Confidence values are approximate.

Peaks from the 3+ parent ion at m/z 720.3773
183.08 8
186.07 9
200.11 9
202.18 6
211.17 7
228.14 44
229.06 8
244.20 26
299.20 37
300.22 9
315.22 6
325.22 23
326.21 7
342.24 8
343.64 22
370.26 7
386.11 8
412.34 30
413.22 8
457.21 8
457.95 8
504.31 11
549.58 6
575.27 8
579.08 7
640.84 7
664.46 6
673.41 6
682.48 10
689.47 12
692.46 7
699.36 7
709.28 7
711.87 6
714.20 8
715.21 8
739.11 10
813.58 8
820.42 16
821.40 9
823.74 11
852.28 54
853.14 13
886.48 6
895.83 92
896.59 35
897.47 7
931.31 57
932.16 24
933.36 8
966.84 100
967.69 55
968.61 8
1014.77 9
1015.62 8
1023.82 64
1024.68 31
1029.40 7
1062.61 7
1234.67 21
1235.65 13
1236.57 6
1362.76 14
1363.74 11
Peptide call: INAASGGLIKGDEIMNYPAPK (99%)
Modified residues: none; Intensity explained: 62%; Bonds covered: 15 of 20; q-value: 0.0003; Organism: Ruminiclostridium cellulolyticum; Observed mass: 2158.110 Da; Residues whose order the peaks leave open: G7-I9, G11-D12, E13-I14, P20-K21
Labelled peaks: y(2) +PK 244.20, y(3) +A 315.22, y(4) +P 412.34, y(5) +Y 575.27, y(6) +N 689.47, y(7) +M 820.42, y(9) +EI 1062.61, y(11) +GD 1234.67, y(12) +K 1362.76, y(15)++ +GLI 823.74, y(16)++ +G 852.28, y(17)++ +S 895.83, y(18)++ +A 931.31, y(19)++ +A 966.84, y(20)++ +N 1023.82, b(2) +IN 228.14, b(3) +A 299.20, b(4) +A 370.26, b(5) +S 457.21, y(17)-H2O++ 886.48, y(20)-H2O++ 1014.77, b(2)-NH3 211.17, a(2) 200.11, a(4) 342.24, y(4) M+1 413.22, y(7) M+1 821.40, y(11) M+1 1235.65, y(12) M+1 1363.74

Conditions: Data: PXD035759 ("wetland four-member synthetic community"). Experimental condition: organism: Ruminiclostridium cellulolyticum + Desulfovibrio vulgaris + Methanospirillum hungatei + Methanosaeta concilii; strain: H10 + Hildenborough + JF-1 + GP6; material: cells (quad-culture cell pellet); medium: modified VM medium with 10 g/L cellulose. Cleavage enzyme: trypsin. Measured on LTQ Orbitrap Elite (HCD). The fragment scans are low resolution (about ±0.5 m/z).